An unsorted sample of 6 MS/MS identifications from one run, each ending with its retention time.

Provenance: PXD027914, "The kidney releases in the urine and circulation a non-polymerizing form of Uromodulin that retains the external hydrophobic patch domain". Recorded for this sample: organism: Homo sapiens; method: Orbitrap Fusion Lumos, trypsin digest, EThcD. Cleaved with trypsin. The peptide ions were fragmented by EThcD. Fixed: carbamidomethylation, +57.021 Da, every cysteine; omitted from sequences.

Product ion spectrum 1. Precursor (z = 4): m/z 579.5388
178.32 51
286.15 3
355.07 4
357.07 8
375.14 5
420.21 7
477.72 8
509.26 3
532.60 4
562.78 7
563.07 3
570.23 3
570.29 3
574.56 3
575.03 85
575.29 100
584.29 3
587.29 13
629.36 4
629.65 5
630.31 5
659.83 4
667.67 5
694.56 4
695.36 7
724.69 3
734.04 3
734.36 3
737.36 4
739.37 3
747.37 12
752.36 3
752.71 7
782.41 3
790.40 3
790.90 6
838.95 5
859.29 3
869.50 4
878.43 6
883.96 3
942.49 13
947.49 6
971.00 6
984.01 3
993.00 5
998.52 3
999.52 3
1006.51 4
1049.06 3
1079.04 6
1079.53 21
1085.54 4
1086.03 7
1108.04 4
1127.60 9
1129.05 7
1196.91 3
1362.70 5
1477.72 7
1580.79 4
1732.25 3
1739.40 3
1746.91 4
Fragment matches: [(532.60, "y14+++"), (629.65, "y16+++"), (570.23, "z5"), (420.21, "z7++"), (477.72, "z8++"), (790.40, "z14++"), (1085.54, "z18++"), (737.36, "c5"), (1362.70, "c11"), (1477.72, "c12"), (1746.91, "c14"), (942.49, "c15++"), (971.00, "c16++"), (1079.53, "c18++"), (375.14, "y3-NH3"), (1580.79, "z14+H"), (999.52, "b8-H2O"), (575.03, "parent-H2O++++"), (575.29, "parent-NH3++++"), (790.90, "z14++ M+1"), (1086.03, "z18++ M+1")]
Best candidate: EWLQYLLANDVDRLHGCGR, 99%
Eluted at 118.2 min

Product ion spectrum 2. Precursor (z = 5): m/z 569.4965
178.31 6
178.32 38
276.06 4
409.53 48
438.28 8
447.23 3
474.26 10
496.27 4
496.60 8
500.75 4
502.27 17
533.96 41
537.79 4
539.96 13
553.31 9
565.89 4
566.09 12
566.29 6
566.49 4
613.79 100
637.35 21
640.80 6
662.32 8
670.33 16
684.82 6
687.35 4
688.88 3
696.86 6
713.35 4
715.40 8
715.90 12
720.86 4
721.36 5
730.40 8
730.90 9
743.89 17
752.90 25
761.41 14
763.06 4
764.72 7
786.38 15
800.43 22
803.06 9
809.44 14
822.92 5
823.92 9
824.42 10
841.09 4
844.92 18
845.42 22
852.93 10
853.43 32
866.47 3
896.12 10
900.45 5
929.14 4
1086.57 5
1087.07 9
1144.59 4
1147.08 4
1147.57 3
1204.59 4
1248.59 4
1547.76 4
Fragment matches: [(500.75, "y8++"), (613.79, "y10++"), (409.53, "y10+++"), (670.33, "y11++"), (447.23, "y11+++"), (720.86, "y12++"), (662.32, "z11++"), (786.38, "z13++"), (764.72, "z20+++"), (803.06, "z21+++"), (752.90, "b14++"), (502.27, "b14+++"), (809.44, "b15++"), (539.96, "b15+++"), (438.28, "c4"), (553.31, "c5"), (474.26, "c9++"), (637.35, "c12++"), (761.41, "c14++"), (866.47, "c16++"), (1086.57, "c20++"), (763.06, "c21+++"), (896.12, "c24+++"), (743.89, "b14-H2O++"), (800.43, "b15-H2O++"), (565.89, "parent-H2O^5"), (566.09, "parent-NH3^5"), (566.29, "parent-NH3^5 M+1"), (566.49, "parent-NH3^5 M+2"), (721.36, "y12++ M+1"), (1087.07, "c20++ M+1")]
Best candidate: GIHIDGISHVINFTLPEVPDDYVHR, 99%
Eluted at 128.5 min

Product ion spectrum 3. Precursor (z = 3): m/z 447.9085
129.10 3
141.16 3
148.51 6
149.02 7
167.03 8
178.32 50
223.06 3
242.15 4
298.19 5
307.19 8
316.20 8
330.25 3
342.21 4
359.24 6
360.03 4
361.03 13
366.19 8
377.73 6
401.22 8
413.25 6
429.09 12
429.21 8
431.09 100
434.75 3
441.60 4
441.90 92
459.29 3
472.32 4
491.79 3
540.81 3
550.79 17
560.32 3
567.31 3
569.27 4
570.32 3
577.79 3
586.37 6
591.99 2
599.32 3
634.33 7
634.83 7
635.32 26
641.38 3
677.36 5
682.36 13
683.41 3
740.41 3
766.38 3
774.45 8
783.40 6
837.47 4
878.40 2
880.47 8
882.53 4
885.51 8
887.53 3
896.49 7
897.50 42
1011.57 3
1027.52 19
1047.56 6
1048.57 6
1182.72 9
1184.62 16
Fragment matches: [(550.79, "y9++"), (569.27, "z4"), (682.36, "z5"), (783.40, "z6"), (1027.52, "z8"), (599.32, "z10++"), (242.15, "b2"), (316.20, "c3"), (560.32, "c5"), (774.45, "c7"), (887.53, "c8"), (1047.56, "c9"), (1184.62, "c10"), (429.21, "b4-NH3"), (441.90, "parent-H2O+++"), (1048.57, "c9 M+1")]
Best candidate: QLGFPTLLCHR, 99%
Apparently also in the isolation window: KALEQIANLIAR (3+, m/z 447.27): y3 359.24, y4 472.32, b5 570.32, y5 586.37, b6 683.41
Eluted at 77.8 min

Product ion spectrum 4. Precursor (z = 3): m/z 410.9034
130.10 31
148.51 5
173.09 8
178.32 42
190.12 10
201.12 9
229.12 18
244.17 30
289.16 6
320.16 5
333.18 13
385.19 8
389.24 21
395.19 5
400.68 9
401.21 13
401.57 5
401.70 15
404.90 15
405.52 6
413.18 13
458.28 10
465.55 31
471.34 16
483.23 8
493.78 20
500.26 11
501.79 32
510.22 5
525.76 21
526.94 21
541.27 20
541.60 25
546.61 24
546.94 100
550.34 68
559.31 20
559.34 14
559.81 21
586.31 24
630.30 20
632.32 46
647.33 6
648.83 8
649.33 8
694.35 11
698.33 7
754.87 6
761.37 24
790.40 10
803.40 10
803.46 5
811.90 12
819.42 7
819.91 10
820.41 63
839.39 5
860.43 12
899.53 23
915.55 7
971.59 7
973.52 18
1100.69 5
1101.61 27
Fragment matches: [(915.55, "y8"), (458.28, "y8++"), (501.79, "y9++"), (559.31, "y10++"), (130.10, "z2++"), (471.34, "z4"), (899.53, "z8"), (493.78, "z9++"), (229.12, "b2"), (333.18, "c3"), (632.32, "c6"), (761.37, "c7"), (860.43, "c8"), (973.52, "c9"), (1101.61, "c10"), (201.12, "a2"), (404.90, "parent-H2O+++"), (559.81, "y10++ M+1")]
Best candidate: LDSAVEEVIKK, 99%
Eluted at 44.4 min

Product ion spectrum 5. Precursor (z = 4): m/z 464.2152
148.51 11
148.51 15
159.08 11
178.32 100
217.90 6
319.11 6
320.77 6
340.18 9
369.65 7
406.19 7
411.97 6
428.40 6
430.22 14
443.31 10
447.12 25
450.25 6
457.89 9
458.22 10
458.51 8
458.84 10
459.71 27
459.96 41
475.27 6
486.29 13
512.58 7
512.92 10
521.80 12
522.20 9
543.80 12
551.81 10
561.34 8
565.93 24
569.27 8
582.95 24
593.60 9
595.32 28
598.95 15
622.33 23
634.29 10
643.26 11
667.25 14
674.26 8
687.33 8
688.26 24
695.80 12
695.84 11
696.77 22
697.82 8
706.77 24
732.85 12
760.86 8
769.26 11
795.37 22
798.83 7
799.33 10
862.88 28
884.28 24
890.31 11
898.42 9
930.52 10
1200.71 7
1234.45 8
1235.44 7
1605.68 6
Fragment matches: [(551.81, "y10++"), (595.32, "y11++"), (732.85, "y13++"), (512.58, "y14+++"), (565.93, "y15+++"), (443.31, "z4"), (486.29, "z9++"), (543.80, "z10++"), (159.08, "b2"), (319.11, "b3"), (522.20, "c5"), (769.26, "c7"), (884.28, "c8"), (706.77, "c13++"), (798.83, "c15++"), (862.88, "c16++"), (459.71, "parent-H2O++++"), (459.96, "parent-NH3++++"), (512.92, "y14+++ M+1"), (799.33, "c15++ M+1")]
Best candidate: GTCADCSDDDLKGAIKK, 99%
Eluted at 19.8 min

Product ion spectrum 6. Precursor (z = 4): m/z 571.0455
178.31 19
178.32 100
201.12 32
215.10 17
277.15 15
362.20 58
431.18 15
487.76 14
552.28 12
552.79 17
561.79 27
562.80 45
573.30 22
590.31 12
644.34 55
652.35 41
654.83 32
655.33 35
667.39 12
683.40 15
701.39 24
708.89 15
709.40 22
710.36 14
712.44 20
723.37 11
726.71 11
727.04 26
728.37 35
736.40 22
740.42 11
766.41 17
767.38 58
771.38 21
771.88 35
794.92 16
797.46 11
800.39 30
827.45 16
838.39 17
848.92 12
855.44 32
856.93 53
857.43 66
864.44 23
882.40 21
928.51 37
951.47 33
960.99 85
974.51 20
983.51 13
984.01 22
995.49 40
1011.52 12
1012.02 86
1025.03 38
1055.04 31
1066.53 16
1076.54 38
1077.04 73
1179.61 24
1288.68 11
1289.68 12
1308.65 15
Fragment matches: [(652.35, "y12++"), (708.89, "y13++"), (766.41, "y14++"), (794.92, "y15++"), (683.40, "z6"), (740.42, "z7"), (827.45, "z8"), (974.51, "z9"), (487.76, "z9++"), (552.28, "z10++"), (644.34, "z12++"), (855.44, "z16++"), (960.99, "z18++"), (1025.03, "z19++"), (726.71, "z20+++"), (362.20, "c3"), (573.30, "c5"), (710.36, "c6"), (767.38, "c7"), (882.40, "c8"), (995.49, "c9"), (1066.53, "c10"), (1179.61, "c11"), (590.31, "c11++"), (1308.65, "c12"), (654.83, "c12++"), (728.37, "c13++"), (771.88, "c14++"), (800.39, "c15++"), (856.93, "c16++"), (983.51, "c18++"), (1012.02, "c19++"), (1076.54, "c20++"), (552.79, "z10++ M+1"), (655.33, "c12++ M+1"), (709.40, "y13++ M+1"), (727.04, "z20+++ M+1"), (857.43, "c16++ M+1"), (984.01, "c18++ M+1"), (1077.04, "c20++ M+1")]
Best candidate: SEKNPHGDIAIEFSGLRPGEK, 99%
Eluted at 53.4 min